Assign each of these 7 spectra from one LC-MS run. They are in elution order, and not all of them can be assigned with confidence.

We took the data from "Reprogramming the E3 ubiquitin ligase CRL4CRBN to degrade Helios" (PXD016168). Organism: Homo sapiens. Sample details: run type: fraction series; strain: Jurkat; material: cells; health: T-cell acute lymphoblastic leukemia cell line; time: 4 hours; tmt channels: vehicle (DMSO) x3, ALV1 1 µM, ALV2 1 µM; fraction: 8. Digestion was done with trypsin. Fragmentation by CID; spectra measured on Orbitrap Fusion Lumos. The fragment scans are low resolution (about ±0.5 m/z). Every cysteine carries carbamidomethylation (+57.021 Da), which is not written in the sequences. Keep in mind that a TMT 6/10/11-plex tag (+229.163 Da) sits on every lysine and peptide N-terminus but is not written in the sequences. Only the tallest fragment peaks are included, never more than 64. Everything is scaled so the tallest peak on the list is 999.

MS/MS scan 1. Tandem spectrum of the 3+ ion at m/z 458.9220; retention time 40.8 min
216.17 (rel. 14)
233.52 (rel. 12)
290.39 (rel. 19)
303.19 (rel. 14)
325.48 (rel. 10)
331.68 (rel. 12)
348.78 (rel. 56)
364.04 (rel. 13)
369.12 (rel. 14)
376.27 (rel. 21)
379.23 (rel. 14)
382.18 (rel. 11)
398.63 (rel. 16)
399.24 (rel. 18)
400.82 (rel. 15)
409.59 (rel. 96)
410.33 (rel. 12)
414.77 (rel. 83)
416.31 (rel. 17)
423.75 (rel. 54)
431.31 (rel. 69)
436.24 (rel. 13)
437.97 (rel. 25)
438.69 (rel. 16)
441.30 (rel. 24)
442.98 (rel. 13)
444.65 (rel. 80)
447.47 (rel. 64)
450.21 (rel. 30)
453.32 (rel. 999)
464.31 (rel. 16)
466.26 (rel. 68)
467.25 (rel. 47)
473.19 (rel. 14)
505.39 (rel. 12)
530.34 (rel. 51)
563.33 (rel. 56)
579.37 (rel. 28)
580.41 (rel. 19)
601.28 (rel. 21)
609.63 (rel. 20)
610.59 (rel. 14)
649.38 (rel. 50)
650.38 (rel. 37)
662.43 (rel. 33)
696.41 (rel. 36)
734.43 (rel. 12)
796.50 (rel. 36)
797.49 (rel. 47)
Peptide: AYGQFIGPHR (strong, 95%)
Calculated monoisotopic mass: 1373.7407 Da | Precursor error: +2.5 ppm | Protein: Thioredoxin reductase 1, cytoplasmic (TXNRD1, Q16881)
Explained peaks:
y4	466.26
y5 +I	579.37
b4	649.38
b5 +F	796.50
precursor-H2O 3+	453.32

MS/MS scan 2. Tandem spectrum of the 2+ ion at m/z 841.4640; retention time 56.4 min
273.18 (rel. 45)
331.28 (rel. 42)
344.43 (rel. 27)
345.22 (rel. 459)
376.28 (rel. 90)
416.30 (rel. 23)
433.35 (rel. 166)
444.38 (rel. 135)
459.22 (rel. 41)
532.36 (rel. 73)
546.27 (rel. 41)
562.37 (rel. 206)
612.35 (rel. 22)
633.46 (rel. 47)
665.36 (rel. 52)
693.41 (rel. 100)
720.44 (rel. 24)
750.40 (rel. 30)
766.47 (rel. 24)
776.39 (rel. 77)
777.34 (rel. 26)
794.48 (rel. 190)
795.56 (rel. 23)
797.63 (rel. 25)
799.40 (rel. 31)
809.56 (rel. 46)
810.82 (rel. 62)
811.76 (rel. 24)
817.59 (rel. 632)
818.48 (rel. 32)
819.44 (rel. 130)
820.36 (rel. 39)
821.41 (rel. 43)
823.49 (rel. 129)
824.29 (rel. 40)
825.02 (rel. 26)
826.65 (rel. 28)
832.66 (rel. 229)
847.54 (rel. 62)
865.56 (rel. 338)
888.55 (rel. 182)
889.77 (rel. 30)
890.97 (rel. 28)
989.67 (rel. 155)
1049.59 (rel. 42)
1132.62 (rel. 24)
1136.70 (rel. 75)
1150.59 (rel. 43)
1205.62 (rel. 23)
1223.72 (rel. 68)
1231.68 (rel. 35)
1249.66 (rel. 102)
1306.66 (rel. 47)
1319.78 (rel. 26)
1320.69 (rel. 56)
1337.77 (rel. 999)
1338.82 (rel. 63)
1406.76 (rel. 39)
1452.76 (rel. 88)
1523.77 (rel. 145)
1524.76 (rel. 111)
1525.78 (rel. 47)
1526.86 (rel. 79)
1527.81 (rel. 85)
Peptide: N(+0.98)NSFTAPSTVGK (moderate, 75%); or NN(+0.98)SFTAPSTVGK (very weak, 20%)
Same sequence; the site is what is uncertain.
Protein: Poly(A)-specific ribonuclease PARN (PARN, O95453)
Explained peaks for the first candidate:
y1 +K	376.28
y2 +G	433.35
y3 +V	532.36
y4 +T	633.46
y5 +S	720.44
y6 +P	817.59
y7 +A	888.55
y8 +T	989.67
y9 +F	1136.70
y10 +S	1223.72
y10 2+	612.35
y11 +N	1337.77
b1 +N(+0.98)	345.22
b2 +N	459.22
b3 +S	546.27
b4 +F	693.41
b5 +T	794.48
b6 +A	865.56
b8 +PS	1049.59
b9 +T	1150.59
b10 +V	1249.66
b11 +G	1306.66
y2-NH3	416.30
y10-H2O	1205.62
y11-H2O	1319.78
y11-NH3	1320.69
b5-H2O	776.39
b6-H2O	847.54
b9-H2O	1132.62
b10-H2O	1231.68
a4	665.36
a5	766.47
precursor-H2O 2+	832.66
b5 isotope	795.56
y6 isotope	818.48
y11 isotope	1338.82

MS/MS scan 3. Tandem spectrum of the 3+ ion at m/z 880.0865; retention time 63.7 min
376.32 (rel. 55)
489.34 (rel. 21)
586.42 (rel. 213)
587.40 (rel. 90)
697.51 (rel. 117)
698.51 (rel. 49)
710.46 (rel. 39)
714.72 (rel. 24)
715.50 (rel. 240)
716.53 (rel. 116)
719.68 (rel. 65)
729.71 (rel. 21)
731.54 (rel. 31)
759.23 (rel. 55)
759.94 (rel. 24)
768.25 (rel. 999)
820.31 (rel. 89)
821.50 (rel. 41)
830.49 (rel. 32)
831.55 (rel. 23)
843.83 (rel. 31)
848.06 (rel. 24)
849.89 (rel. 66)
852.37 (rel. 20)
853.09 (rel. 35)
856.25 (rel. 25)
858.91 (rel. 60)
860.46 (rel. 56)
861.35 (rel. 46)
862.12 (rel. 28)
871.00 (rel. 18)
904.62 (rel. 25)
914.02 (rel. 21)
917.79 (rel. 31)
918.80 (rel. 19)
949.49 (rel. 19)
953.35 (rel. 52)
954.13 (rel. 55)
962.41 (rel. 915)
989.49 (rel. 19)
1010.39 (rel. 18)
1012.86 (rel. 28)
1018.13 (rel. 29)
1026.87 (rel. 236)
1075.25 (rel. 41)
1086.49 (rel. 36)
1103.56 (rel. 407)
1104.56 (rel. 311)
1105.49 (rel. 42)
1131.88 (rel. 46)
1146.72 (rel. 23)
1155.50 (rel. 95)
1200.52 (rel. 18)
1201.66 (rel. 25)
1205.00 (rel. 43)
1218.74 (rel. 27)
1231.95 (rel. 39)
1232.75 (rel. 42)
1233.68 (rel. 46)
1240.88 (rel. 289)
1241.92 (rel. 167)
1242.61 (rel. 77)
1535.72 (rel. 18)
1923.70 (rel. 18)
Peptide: VCNQEQ(+0.98)DCRDWSDEPLK (moderate, 70%); or VCN(+0.98)QEQDCRDWSDEPLK (very weak, 15%)
Protein: Very low-density lipoprotein receptor (VLDLR, P98155)
Explained peaks for the first candidate:
y1 +K	376.32
y3 +PL	586.42
y4 +E	715.50
y5 +D	830.49
y7 +WS	1103.56
y8 +D	1218.74
y16 2+	1155.50
b4	731.54
b5 +E	860.46
b6 +Q(+0.98)	989.49
b10	1535.72
b13 2+ +WSD	962.41
b14 2+ +E	1026.87
y4-H2O	697.51
y8-NH3	1201.66
y16-H2O 2+	1146.72
b7-H2O	1086.49
b11-H2O 2+	852.37
b14-H2O 2+	1018.13
y10 2+ or b10 2+	768.25
y3 isotope	587.40
y4 isotope	716.53

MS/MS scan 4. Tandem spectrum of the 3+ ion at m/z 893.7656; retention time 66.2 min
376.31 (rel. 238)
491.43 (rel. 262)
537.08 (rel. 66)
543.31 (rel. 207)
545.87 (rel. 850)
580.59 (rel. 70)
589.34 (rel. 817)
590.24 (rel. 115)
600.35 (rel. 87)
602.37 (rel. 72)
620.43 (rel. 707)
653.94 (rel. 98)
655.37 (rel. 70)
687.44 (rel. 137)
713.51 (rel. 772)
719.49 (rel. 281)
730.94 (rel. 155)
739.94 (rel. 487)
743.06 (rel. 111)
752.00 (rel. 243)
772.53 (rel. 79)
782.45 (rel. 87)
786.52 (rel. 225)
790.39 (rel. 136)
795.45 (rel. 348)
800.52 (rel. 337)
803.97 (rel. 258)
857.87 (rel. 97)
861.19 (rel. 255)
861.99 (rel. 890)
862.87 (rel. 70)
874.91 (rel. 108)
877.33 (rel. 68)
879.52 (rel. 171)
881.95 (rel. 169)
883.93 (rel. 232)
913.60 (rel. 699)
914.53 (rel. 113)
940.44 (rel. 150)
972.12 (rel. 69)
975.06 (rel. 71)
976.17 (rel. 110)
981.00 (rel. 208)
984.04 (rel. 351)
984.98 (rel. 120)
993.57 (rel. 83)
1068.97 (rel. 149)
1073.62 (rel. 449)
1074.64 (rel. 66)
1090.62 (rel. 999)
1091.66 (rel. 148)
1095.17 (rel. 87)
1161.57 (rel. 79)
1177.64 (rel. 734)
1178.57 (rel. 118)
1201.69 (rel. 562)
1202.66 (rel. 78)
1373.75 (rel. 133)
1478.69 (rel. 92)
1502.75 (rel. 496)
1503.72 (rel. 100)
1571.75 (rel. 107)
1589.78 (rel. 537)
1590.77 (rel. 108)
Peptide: QGQGLSLCQN(+0.98)GESPNCVEDK (strong, 90%)
Calculated monoisotopic mass: 2678.2682 Da | Precursor error: +2.5 ppm | Protein: Transcription factor IIIA (GTF3A, Q92664)
Explained peaks:
y1 +K	376.31
y2 +D	491.43
y3 +E	620.43
y4 +V	719.49
y5 +C	879.52
y6 +N	993.57
y7 +P	1090.62
y7 2+	545.87
y8 +S	1177.64
y8 2+	589.34
y9 2+ +E	653.94
y11 +N(+0.98)G	1478.69
y11 2+	739.94
y12 2+ +Q	803.97
y13 2+ +C	883.93
y14 2+ +L	940.44
y15 2+ +S	984.04
y17 2+ +GL	1068.97
y19 2+ +GQ	1161.57
b3 +QGQ	543.31
b4 +G	600.35
b5 +L	713.51
b6 +S	800.52
b7 +L	913.60
b8 +C	1073.62
b9 +Q	1201.69
b11 +N(+0.98)G	1373.75
b11 2+	687.44
b12 +E	1502.75
b12 2+	752.00
b13 +S	1589.78
b13 2+	795.45
b16 2+ +PNC	981.00
b18 2+ +VE	1095.17
y3-H2O	602.37
y11-H2O 2+	730.94
y13-H2O 2+	874.91
y15-H2O 2+	975.06
b6-H2O	782.45
b12-H2O 2+	743.06
b13-H2O	1571.75
b13-H2O 2+	786.52
b16-H2O 2+	972.12
a6	772.53
b7 isotope	914.53
b8 isotope	1074.64
y7 isotope	1091.66
y8 isotope	1178.57
b9 isotope	1202.66
b12 isotope	1503.72
b13 isotope	1590.77

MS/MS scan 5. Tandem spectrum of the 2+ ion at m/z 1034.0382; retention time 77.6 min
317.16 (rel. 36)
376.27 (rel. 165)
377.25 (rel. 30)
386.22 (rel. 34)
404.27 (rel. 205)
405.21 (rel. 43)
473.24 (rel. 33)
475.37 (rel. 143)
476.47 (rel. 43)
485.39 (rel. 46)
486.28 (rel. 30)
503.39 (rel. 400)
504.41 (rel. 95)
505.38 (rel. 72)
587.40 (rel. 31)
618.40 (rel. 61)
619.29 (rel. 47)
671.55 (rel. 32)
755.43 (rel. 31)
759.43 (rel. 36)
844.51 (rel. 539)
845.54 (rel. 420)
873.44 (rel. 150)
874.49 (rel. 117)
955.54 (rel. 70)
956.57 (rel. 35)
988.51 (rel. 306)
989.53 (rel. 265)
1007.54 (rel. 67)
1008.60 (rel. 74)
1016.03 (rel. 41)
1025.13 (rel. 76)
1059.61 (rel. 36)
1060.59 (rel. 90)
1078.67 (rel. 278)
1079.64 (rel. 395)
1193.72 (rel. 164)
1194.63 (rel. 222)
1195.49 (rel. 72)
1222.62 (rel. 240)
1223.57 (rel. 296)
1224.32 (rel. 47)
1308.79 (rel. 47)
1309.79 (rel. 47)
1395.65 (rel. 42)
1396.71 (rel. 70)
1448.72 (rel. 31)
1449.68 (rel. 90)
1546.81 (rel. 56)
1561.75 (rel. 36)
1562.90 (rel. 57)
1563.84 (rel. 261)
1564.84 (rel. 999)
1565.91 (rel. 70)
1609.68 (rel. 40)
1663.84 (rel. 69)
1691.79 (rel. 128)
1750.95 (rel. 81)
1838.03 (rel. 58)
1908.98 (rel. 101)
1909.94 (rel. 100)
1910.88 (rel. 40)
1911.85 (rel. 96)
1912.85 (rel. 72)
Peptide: SSVPASDDAYPEIEK via the M+1 peak (very strong, 99%)
Calculated monoisotopic mass: 2065.0621 Da
Explained peaks:
y2 +EK	505.38
y3 +I	618.40
y5 +PE	844.51
y6 +Y	1007.54
y7 +A	1078.67
y8 +D	1193.72
y9 +D	1308.79
y10 +S	1395.65
y12 +PA	1563.84
b1 +S	317.16
b2 +S	404.27
b3 +V	503.39
b5 +PA	671.55
b7 +SD	873.44
b8 +D	988.51
b9 +A	1059.61
b10 +Y	1222.62
b13 +PEI	1561.75
y7-H2O	1060.59
y11-NH3	1449.68
y12-NH3	1546.81
b2-H2O	386.22
b3-H2O	485.39
a3	475.37
a10	1194.63
y1 or a2	376.27
b2 isotope	405.21
b3 isotope	504.41
y9 isotope	1309.79

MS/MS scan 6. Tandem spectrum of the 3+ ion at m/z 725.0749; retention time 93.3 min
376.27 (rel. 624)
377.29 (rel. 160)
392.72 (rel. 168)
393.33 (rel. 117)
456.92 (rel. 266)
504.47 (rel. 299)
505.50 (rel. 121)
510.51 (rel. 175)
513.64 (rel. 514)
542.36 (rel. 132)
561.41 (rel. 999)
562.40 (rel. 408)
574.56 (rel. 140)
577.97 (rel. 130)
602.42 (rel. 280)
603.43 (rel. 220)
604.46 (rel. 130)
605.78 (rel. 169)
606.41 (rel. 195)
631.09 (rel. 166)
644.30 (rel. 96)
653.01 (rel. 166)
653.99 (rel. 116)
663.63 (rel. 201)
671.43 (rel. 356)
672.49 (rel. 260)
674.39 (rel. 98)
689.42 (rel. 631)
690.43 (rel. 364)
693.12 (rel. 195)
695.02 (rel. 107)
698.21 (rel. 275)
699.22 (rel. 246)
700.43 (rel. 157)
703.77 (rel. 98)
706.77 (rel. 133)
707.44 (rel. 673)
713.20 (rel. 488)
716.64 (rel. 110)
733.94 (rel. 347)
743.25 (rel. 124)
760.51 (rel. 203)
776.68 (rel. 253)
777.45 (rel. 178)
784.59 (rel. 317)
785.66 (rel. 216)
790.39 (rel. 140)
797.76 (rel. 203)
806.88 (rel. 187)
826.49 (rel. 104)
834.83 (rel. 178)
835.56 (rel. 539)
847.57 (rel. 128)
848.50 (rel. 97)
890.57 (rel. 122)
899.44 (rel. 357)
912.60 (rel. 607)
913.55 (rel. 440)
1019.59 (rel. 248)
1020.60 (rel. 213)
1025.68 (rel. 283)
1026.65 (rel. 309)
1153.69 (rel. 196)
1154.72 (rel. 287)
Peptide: VNVELQLQGDSAQGQK via the M+1 peak (strong, 95%)
Calculated monoisotopic mass: 2171.1952 Da | Protein: Centrosome-associated protein CEP250 (CEP250, Q9BV73)
Explained peaks:
y1 +K	376.27
y2 +Q	504.47
y3 +G	561.41
y4 +Q	689.42
y5 +A	760.51
y6 +S	847.57
y8 +GD	1019.59
y8 2+	510.51
y9 2+ +Q	574.56
y10 2+ +L	631.09
y11 2+ +Q	695.02
b3 +VNV	542.36
b4 +E	671.43
b5 +L	784.59
b6 +Q	912.60
b7 +L	1025.68
b8 +Q	1153.69
b10 2+ +GD	663.63
b15 2+	899.44
y1 isotope	377.29
y2 isotope	505.50
y3 isotope	562.40
y4 isotope	690.43
b6 isotope	913.55

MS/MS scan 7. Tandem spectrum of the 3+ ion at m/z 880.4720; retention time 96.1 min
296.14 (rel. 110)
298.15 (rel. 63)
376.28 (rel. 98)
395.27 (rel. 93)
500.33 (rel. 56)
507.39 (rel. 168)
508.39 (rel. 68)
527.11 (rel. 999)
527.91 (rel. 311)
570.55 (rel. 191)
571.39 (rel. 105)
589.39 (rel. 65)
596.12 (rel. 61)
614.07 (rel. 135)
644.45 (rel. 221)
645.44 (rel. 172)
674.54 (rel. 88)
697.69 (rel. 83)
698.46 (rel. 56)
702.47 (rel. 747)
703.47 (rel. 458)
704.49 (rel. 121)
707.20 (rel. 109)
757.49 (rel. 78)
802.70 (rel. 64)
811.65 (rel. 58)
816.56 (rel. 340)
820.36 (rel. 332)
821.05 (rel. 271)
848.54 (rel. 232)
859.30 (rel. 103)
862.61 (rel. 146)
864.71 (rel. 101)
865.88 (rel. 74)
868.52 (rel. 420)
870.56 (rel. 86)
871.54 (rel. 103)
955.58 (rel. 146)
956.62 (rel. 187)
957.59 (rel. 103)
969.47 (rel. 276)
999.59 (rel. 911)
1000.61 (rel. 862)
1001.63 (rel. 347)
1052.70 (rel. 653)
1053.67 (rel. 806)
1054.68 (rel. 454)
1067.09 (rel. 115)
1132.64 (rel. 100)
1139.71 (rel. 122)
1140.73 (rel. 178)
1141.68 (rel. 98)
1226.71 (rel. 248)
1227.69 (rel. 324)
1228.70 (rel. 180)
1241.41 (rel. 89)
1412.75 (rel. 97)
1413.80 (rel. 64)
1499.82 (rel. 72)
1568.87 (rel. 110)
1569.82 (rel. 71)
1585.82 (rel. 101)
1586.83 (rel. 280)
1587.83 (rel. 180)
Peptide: NTSGLPAEPESVSSPPTLHMK via the M+2 peak (very strong, 99%)
Calculated monoisotopic mass: 2636.3885 Da | Protein: MAX gene-associated protein (MGA, Q8IWI9)
Explained peaks:
y1 +K	376.28
y2 +M	507.39
y3 +H	644.45
y4 +L	757.49
y6 +PT	955.58
y7 +P	1052.70
y7 2+	527.11
y8 +S	1139.71
y8 2+	570.55
y9 +S	1226.71
y11 +SV	1412.75
y11 2+	707.20
y13 2+ +PE	820.36
y18 2+	1053.67
b4	589.39
b5 +L	702.47
b7 +PA	870.56
b8 +E	999.59
b8 2+	500.33
b14	1585.82
b14-NH3	1568.87
y2 isotope	508.39
y11 isotope	1413.80
b14-NH3 isotope	1569.82